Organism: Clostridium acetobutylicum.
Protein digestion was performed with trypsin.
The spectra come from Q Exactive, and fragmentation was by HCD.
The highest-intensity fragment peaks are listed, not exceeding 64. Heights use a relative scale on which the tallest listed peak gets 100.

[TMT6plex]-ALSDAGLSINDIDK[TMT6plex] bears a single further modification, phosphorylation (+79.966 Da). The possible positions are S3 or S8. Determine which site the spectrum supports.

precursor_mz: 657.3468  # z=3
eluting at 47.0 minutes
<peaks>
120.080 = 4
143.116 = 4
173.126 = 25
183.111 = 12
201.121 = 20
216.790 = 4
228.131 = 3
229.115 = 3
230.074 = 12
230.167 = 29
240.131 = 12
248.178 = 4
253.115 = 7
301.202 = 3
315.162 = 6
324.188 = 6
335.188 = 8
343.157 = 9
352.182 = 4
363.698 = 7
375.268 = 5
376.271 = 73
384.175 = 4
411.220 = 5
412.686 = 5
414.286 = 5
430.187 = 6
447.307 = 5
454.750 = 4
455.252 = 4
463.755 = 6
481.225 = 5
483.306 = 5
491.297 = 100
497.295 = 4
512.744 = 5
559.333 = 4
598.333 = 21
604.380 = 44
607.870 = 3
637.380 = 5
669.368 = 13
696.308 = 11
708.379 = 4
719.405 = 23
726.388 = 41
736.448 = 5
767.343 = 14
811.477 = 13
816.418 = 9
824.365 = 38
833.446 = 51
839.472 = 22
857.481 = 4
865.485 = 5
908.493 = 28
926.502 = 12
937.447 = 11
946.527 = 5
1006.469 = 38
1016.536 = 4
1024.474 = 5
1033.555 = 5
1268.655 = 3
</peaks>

Ion(s) b(5) at 767.343, b(6) at 824.365 and b(7) at 937.447: match for S3, no match for S8. S3 is the modified position, so the peptide reads [TMT6plex]-ALS[Phospho]DAGLSINDIDK[TMT6plex].

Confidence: near certain
Peak annotations:
ion	m/z
y(2)	491.297
y(1)	376.271
y(5)	833.446
y(3)	604.380
b(6)-H3PO4	726.388
b(8)-H2O	1006.469
b(6)	824.365
cleaved tag	230.167
LS-CO internal	173.126
y(4)	719.405
b(7)-H3PO4	839.472
b(4)-H3PO4	598.333
LS internal	201.121
b(5)	767.343
b(5)-H3PO4	669.368
ND internal	230.074
b(8)-H3PO4	926.502
LS-H2O internal	183.111
b(7)	937.447
b(4)	696.308
IND internal	343.157
y(5)-NH3	816.418
SIN internal	315.162
SIND internal	430.187
y(7)	1033.555
b(3)-H3PO4	483.306
b(2)	414.286
y(6)	946.527
b(8)	1024.474
y(7)-NH3	1016.536
b(11)-H3PO4	1268.655
DI internal	229.115
IN internal	228.131
b(1)	301.202